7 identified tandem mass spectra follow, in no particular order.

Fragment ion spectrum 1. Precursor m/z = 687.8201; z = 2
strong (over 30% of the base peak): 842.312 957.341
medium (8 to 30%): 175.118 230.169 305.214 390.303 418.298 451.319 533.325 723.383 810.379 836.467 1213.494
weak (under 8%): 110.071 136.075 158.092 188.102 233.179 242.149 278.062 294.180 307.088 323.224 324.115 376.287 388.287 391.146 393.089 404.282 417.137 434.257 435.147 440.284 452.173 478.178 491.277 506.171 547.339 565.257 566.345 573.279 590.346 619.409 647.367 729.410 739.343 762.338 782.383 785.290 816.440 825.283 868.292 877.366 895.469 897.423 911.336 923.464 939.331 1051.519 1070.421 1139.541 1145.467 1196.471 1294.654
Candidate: [+304.2071]-IN[+0.9840]GC[+45.9877]AIQC[+45.9877]R
Probability: 0.90
Lower-ranked matches: none
Annotated peaks: 175.118: y1 +R | 324.115: y2 +C[+45.9877] | 452.173: y3 +Q | 565.257: y4 +I | 785.290: y6 +C[+45.9877]A | 842.312: y7 +G | 957.341: y8 +N[+0.9840] | 418.298: b1 +[+304.2071]-I | 533.325: b2 +N[+0.9840] | 590.346: b3 +G | 739.343: b4 +C[+45.9877] | 810.379: b5 +A | 923.464: b6 +I | 1051.519: b7 +Q | 158.092: y1-NH3 | 307.088: y2-NH3 | 435.147: y3-NH3 | 825.283: y7-NH3 | 390.303: a1 | 782.383: a5 | 895.469: a6 | 242.149: internal-IQ | 278.062: internal-QC[+45.9877] | 391.146: internal-IQC[+45.9877] | 393.089: internal-N[+0.9840]GC[+45.9877]A | 305.214: whole tag

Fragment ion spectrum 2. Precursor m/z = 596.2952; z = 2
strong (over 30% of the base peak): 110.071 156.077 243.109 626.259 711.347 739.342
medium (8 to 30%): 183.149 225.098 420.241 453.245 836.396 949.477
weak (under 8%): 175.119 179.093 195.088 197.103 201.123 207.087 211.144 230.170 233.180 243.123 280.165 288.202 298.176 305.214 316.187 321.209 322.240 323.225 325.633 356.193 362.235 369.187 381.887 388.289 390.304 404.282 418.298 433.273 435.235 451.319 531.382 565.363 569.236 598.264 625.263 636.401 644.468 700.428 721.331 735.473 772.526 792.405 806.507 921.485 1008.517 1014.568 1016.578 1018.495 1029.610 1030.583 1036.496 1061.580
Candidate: [+304.2071]-DC[+45.9877]GIPLSH
Probability: 0.90
Lower-ranked matches: none
Annotated peaks: 156.077: y1 +H | 243.109: y2 +S | 356.193: y3 +L | 453.245: y4 +P | 420.241: b1 +[+304.2071]-D | 569.236: b2 +C[+45.9877] | 626.259: b3 +G | 739.342: b4 +I | 836.396: b5 +P | 949.477: b6 +L | 225.098: y2-H2O | 435.235: y4-H2O | 721.331: b4-H2O | 1018.495: b7-H2O | 598.264: a3 | 711.347: a4 | 921.485: a6 | 183.149: internal-IP-CO | 201.123: internal-LS | 211.144: internal-IP | 280.165: internal-PLS-H2O | 298.176: internal-PLS | 110.071: imm(H) | 305.214: whole tag

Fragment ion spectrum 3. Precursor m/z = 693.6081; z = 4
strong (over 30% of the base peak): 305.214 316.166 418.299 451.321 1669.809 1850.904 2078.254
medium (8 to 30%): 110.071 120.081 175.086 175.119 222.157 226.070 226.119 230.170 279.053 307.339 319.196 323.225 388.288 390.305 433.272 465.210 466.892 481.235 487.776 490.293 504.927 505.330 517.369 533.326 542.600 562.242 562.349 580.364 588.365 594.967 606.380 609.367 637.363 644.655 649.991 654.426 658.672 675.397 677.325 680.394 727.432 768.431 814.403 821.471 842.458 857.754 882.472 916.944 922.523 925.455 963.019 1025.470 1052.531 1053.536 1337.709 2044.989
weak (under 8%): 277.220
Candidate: [TMTpro]-LSTSQTPQQQVELFDFEK[TMTpro] with a calcium ion in place of two protons (+37.947 Da) (unlocalised)
Probability: 0.90
Lower-ranked matches: none
Annotated peaks: 451.321: y1 +K[TMTpro] | 580.364: y2 +E | 727.432: y3 +F | 842.458: y4 +D | 925.455: y12^2+ | 418.299: b1 +[TMTpro]-L | 505.330: b2 +S | 606.380: b3 +T | 821.471: b5 +SQ | 922.523: b6 +T | 1669.809: b12 | 2044.989: b15 +LFD | 562.349: y2-H2O | 916.944: y12-NH3^2+ | 588.365: b3-H2O | 675.397: b4-H2O | 390.305: a1 | 120.081: imm(F) | 305.214: whole tag

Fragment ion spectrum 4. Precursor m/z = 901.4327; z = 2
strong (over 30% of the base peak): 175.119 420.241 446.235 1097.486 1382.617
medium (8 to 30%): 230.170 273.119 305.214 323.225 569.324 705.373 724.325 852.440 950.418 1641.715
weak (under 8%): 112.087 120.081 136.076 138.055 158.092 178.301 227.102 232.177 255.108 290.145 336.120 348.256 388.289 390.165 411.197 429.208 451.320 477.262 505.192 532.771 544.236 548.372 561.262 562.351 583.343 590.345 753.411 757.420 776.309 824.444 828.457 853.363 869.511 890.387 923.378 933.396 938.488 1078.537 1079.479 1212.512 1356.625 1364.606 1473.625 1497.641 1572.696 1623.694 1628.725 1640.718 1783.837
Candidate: [TMTpro]-DGLDFPEYDGVDR
Probability: 0.99
Lower-ranked matches: none
Precursor mass error: +1.0 ppm; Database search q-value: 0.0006; Termini: one end was not made by the enzyme
Annotated peaks: 175.119: y1 +R | 290.145: y2 +D | 446.235: y4 +GV | 561.262: y5 +D | 724.325: y6 +Y | 853.363: y7 +E | 950.418: y8 +P | 1097.486: y9 +F | 1212.512: y10 +D | 1382.617: y12 +GL | 420.241: b1 +[TMTpro]-D | 477.262: b2 +G | 590.345: b3 +L | 705.373: b4 +D | 852.440: b5 +F | 1078.537: b7 +PE | 1356.625: b9 +YD | 158.092: y1-NH3 | 273.119: y2-NH3 | 429.208: y4-NH3 | 544.236: y5-NH3 | 933.396: y8-NH3 | 1079.479: y9-H2O | 1364.606: y12-H2O | 562.351: a3 | 824.444: a5 | 227.102: internal-PE | 336.120: internal-YDG | 390.165: internal-PEY | 505.192: internal-PEYD | 112.087: imm(R-NH3) | 120.081: imm(F) | 136.076: imm(Y) | 305.214: whole tag

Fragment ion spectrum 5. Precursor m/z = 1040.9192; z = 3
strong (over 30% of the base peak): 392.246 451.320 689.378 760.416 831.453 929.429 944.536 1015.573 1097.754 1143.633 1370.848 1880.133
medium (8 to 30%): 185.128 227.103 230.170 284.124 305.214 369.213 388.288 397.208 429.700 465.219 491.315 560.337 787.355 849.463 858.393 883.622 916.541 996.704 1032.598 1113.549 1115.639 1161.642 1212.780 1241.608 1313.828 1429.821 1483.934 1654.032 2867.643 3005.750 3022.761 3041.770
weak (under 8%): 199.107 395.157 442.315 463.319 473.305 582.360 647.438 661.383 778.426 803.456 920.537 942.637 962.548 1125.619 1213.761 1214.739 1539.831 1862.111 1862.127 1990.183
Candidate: [TMTpro]-SVS[Phospho]EAALAQPEGLLGTDTLK[TMTpro]K[TMTpro]
Probability: 0.99
Lower-ranked matches: none
Precursor mass error: +1.8 ppm; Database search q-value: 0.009
Annotated peaks: 451.320: y1 +K[TMTpro] | 883.622: y2 +K[TMTpro] | 442.315: y2^2+ | 996.704: y3 +L | 1097.754: y4 +T | 1212.780: y5 +D | 1313.828: y6 +T | 1370.848: y7 +G | 1483.934: y8 +L | 1654.032: y10 +GL | 1880.133: y12 +PE | 392.246: b1 +[TMTpro]-S | 491.315: b2 +V | 787.355: b4 +S[Phospho]E | 858.393: b5 +A | 929.429: b6 +A | 1113.549: b8 +LA | 1241.608: b9 +Q | 1862.127: y12-H2O | 1990.183: y13-H2O | 473.305: b2-H2O | 560.337: b3-H3PO4 | 689.378: b4-H3PO4 | 760.416: b5-H3PO4 | 831.453: b6-H3PO4 | 944.536: b7-H3PO4 | 1015.573: b8-H3PO4 | 1143.633: b9-H3PO4 | 1539.831: b13-H3PO4 | 463.319: a2 | 185.128: internal-AL | 199.107: internal-PE-CO | 227.103: internal-PE | 284.124: internal-PEG | 397.208: internal-PEGL | 647.438: internal-TLK[TMTpro] | 305.214: whole tag

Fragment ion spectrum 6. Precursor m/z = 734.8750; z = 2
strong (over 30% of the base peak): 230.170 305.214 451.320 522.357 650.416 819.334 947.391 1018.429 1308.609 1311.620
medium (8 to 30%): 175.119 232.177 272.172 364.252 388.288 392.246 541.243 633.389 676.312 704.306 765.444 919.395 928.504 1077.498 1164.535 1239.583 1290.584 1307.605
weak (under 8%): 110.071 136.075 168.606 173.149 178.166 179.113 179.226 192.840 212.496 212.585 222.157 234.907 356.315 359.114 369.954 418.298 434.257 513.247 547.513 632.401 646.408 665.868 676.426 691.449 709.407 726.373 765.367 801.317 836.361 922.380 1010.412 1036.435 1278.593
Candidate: [+304.2071]-SC[+45.9877]YDQAK[+304.2071]
Probability: 0.90
Lower-ranked matches: none
Annotated peaks: 451.320: y1 +K[+304.2071] | 522.357: y2 +A | 650.416: y3 +Q | 765.444: y4 +D | 928.504: y5 +Y | 1077.498: y6 +C[+45.9877] | 392.246: b1 +[+304.2071]-S | 541.243: b2 +C[+45.9877] | 704.306: b3 +Y | 819.334: b4 +D | 947.391: b5 +Q | 1018.429: b6 +A | 632.401: y3-H2O | 633.389: y3-NH3 | 801.317: b4-H2O | 364.252: a1 | 513.247: a2 | 676.312: a3 | 919.395: a5 | 136.075: imm(Y) | 305.214: whole tag

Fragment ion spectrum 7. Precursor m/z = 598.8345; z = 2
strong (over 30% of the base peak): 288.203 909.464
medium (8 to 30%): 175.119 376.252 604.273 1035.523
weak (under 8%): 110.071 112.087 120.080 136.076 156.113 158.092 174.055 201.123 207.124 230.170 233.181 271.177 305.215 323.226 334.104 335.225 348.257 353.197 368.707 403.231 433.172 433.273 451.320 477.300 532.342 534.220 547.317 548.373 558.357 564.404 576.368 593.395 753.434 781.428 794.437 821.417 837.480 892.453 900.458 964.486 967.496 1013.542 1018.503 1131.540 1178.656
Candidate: [TMTpro]-ATVW[Dioxidation]DLR
Probability: 0.90
Lower-ranked matches: none
Precursor mass error: +1.9 ppm; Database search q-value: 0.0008
Annotated peaks: 175.119: y1 +R | 288.203: y2 +L | 403.231: y3 +D | 821.417: y6 +TVW[Dioxidation] | 376.252: b1 +[TMTpro]-A | 477.300: b2 +T | 576.368: b3 +V | 794.437: b4 +W[Dioxidation] | 909.464: b5 +D | 158.092: y1-NH3 | 271.177: y2-NH3 | 604.273: y4-NH3 | 558.357: b3-H2O | 348.257: a1 | 548.373: a3 | 201.123: internal-TV | 334.104: internal-W[Dioxidation]D | 433.172: internal-VW[Dioxidation]D | 534.220: internal-TVW[Dioxidation]D | 112.087: imm(R-NH3) | 305.215: whole tag

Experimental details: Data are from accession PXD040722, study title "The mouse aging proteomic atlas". Species: Mus musculus. Digestion of the proteins employed trypsin. Instrument used: Orbitrap Fusion Lumos.